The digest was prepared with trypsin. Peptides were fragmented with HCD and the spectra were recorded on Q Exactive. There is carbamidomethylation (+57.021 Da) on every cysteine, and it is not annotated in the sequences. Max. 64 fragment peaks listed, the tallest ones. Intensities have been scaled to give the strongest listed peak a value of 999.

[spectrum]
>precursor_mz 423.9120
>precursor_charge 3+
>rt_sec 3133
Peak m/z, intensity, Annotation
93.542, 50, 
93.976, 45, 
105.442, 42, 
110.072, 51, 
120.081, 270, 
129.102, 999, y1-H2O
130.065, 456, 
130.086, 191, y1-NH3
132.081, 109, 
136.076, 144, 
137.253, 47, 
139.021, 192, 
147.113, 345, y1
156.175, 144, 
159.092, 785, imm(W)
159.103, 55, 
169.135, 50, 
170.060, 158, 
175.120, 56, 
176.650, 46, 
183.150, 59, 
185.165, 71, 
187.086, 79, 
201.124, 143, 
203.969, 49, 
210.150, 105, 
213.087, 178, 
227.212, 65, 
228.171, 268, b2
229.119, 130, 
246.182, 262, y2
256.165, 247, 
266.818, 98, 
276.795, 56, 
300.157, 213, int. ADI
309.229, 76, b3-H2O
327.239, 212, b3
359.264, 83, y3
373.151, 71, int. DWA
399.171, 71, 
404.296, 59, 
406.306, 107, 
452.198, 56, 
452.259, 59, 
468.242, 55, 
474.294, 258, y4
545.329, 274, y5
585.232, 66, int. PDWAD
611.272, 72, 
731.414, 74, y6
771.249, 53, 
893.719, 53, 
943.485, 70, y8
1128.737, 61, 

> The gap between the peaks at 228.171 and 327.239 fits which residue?
Observed 99.068, residue mass 99.068, matched to valine (V).

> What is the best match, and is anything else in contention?
VKVPDWADIVK
Confidence: almost certain